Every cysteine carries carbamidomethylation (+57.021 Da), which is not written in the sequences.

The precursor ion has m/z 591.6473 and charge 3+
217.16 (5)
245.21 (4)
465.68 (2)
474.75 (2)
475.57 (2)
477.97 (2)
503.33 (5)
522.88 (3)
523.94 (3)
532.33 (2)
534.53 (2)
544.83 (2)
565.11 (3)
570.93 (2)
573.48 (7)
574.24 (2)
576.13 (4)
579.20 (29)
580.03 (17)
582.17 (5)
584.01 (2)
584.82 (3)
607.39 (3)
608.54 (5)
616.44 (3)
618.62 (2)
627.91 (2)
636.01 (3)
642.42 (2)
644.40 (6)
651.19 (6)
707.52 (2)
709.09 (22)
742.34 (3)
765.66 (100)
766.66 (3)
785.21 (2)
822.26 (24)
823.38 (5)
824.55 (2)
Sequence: SNASLTNNQNLIQSLR, fairly high, 90%
Modified residues: none
Molecular formula: C72H125N25O27
Monoisotopic mass: 1771.9177 Da
Precursor error: +1.4 ppm
Explained intensity: 16%
Backbone bonds with an ion: 4 of 15
Organism: Mus musculus
Observed mass: 1771.920 Da
Order taken from the database: S1-S4, L5-N10, Q13-R16
Ions assigned: y4 503.33, y5 616.44, y12^2 707.52, b10^2 522.88, b11^2 579.20, b12^2 636.01, a3 245.21

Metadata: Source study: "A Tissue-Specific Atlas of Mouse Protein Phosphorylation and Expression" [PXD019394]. The sample derives from Mus musculus. Sample conditions: run type: fraction series; material: brain; extract: whole proteome, in-gel tryptic digest; fraction: 2. Protein cleavage by trypsin. Note that the data were acquired on LTQ Orbitrap with CID fragmentation. Expect fragment mass errors of up to 0.5 m/z.